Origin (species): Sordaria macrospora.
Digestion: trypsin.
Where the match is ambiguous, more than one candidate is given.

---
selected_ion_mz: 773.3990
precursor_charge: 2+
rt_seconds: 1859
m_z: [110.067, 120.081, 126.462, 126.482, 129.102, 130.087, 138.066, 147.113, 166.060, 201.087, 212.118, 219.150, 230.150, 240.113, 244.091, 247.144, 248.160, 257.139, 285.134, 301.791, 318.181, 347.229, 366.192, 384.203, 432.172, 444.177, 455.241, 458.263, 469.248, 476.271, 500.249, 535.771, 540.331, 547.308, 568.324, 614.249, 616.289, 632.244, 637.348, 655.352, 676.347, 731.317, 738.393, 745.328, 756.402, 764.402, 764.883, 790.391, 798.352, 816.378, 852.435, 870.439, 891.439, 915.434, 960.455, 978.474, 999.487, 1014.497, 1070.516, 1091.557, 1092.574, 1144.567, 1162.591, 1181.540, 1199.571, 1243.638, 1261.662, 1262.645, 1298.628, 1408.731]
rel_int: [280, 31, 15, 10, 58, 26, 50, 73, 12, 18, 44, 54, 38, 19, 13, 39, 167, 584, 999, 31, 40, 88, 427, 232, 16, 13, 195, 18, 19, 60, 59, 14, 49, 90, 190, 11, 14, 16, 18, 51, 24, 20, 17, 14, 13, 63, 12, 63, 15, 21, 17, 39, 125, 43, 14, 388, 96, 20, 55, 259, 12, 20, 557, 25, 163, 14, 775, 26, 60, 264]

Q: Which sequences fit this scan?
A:
1. HFVALSTNEAEVTK, probability 99%

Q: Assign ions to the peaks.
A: b2 = 285.134 | y12 = 1261.662 | a2 = 257.139 | y11 = 1162.591 | b3-H2O = 366.192 | y9 = 978.474 | y13 = 1408.731 | y10 = 1091.557 | b3 = 384.203 | b4 = 455.241 | b5 = 568.324 | y2 = 248.160 | b11 = 1199.571 | y8 = 891.439 | b9 = 999.487 | y5 = 547.308 | y3 = 347.229 | y1 = 147.113 | y7 = 790.391 | b12 = 1298.628 | y4 = 476.271 | b9^2 = 500.249 | y1-H2O = 129.102 | b10 = 1070.516 | internal FV-CO = 219.150 | b6 = 655.352 | a5 = 540.331 | internal FVA = 318.181 | internal FV = 247.144 | b8 = 870.439 | y2-H2O = 230.150 | F immonium = 120.081 | y1-NH3 = 130.087 | y6 = 676.347 | y4-H2O = 458.263 | b6-H2O = 637.348 | internal EA = 201.087 | b7-H2O = 738.393 | b8-H2O = 852.435 | internal STNE = 432.172 | y9-H2O = 960.455 | b10^2 = 535.771 | b7 = 756.402 | internal NE = 244.091 | prec-NH3^2 = 764.883

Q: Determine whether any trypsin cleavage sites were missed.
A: The peptide contains none.